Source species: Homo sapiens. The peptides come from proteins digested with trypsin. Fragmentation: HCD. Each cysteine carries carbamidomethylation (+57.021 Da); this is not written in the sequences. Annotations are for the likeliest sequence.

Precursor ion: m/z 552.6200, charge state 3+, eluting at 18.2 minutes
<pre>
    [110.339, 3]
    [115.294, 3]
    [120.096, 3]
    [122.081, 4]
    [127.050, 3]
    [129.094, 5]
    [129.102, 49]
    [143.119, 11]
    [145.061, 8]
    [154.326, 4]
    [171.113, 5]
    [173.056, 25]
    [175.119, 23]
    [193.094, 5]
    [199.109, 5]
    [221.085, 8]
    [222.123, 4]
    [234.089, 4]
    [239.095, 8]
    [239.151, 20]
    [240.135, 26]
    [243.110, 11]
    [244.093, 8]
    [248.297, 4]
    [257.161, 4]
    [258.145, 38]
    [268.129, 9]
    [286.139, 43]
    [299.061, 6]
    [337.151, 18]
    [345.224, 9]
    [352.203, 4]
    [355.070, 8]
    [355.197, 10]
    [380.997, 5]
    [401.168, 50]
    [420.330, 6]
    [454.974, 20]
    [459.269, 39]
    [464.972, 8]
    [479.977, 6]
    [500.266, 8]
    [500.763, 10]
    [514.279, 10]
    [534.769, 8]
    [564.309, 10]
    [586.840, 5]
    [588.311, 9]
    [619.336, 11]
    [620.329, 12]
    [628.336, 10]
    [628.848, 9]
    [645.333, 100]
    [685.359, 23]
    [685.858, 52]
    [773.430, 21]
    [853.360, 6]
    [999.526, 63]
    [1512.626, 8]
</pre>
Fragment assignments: 175.119 (y1), 345.224 (y3), 459.269 (y4), 588.311 (y5), 645.333 (y6), 773.430 (y7), 999.526 (y9), 500.266 (y9 2+), 564.309 (y10 2+), 628.336 (y11 2+), 685.858 (y12 2+), 173.056 (b2), 286.139 (b3), 401.168 (b4), 534.769 (b10 2+), 619.336 (y11-H2O 2+), 268.129 (b3-H2O), 145.061 (a2), 258.145 (a3), 143.119 (internal GL-CO), 171.113 (internal GL), 244.093 (internal N(+0.98)Q), 257.161 (internal QK), 355.197 (internal KPE), 500.763 (y9 2+ isotope)
Suggested sequence: DGLN(+0.98)QKPEKGENGIR, 80%
Neutral mass: 1654.838 Da